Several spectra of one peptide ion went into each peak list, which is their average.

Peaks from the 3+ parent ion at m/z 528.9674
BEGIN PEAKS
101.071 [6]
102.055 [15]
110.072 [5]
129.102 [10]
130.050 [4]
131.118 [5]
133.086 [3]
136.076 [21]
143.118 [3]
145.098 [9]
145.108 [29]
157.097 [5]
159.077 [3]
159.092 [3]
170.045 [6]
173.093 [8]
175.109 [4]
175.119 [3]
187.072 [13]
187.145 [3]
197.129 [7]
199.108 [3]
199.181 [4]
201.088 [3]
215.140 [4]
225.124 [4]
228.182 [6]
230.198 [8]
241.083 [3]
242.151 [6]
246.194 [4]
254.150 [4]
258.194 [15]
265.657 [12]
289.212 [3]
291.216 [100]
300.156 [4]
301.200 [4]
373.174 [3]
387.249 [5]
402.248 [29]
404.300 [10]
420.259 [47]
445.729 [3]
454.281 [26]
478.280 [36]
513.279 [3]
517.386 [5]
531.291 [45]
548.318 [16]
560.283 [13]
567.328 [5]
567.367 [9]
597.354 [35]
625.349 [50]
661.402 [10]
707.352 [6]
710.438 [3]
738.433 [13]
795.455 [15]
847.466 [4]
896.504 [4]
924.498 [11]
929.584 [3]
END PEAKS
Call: [+144.1021]-IYGFLGELQEK[+144.1021]
Certainty: secure, 99%
Elemental formula: C69[13C]6H117N15[15N]2O20
Backbone bonds with an ion: 9 of 10
Stretches of unproven order: Y2-G3
Fragment assignments: Imm-Q = 101.071, Imm-E = 102.055, Imm-Y = 136.076, intact tag = 145.108, int(GE-CO) = 159.077, int(GE) = 187.072, a1 = 230.198, int(LQ) = 242.151, b1 = 258.194, y3-H2O++ = 265.657, y1 = 291.216, int(LGE) = 300.156, y2-H2O = 402.248, y2 = 420.259, b3 = 478.280, y3-NH3 = 531.291, y3 = 548.318, a4 = 597.354, b4 = 625.349, y4 = 661.402, a5 = 710.438, b5 = 738.433, b6 = 795.455, y6 = 847.466, a7 = 896.504, b7 = 924.498

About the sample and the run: The biological source of the sample is Plasmodium falciparum. Fragmented using HCD.